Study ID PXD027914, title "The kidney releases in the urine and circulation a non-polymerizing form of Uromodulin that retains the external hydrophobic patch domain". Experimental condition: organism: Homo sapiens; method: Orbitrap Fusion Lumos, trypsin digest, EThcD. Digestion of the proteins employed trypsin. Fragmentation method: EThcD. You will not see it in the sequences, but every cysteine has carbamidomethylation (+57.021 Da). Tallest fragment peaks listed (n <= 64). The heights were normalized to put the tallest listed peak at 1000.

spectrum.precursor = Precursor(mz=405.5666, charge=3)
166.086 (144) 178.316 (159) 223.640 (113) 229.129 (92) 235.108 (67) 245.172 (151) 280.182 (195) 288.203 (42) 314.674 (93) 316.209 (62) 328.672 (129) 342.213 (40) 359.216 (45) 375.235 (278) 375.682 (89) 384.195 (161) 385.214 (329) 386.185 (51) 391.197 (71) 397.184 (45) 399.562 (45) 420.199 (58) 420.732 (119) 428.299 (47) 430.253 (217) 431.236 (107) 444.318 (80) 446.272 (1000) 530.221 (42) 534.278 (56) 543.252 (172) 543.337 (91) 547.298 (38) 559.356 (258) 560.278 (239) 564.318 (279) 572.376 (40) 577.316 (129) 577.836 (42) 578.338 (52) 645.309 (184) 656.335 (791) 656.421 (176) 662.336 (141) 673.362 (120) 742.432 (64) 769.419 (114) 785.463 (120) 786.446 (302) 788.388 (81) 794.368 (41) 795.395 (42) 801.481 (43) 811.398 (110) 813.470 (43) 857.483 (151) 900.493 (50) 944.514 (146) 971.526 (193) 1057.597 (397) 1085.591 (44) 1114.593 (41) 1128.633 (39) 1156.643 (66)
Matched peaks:
223.640  y(4)++
245.172  c(2)
280.182  y(5)++
288.203  y(2)
316.209  c(3)
328.672  b(6)++
359.216  z(3)
375.235  y(3)
385.214  b(7)++
397.184  b(4)-NH3
399.562  precursor-H2O+++
420.732  b(8)++
430.253  z(4)
431.236  c(4)
446.272  y(4)
543.252  b(5)
543.337  z(5)
559.356  y(5)
560.278  c(5)
564.318  z(10)++
656.335  b(6)
656.421  z(6)
673.362  c(6)
769.419  b(7)
785.463  z(7)
786.446  c(7)
801.481  y(7)
857.483  c(8)
900.493  z(8)
944.514  c(9)
971.526  z(9)
1057.597  c(10)
1128.633  z(10)+H
Peptide candidates:
1) ARADELIASLR	secure
PTMs: none | Error: +0.1 ppm | Cleavages seen: 10 of 10 | Residues whose order the peaks leave open: none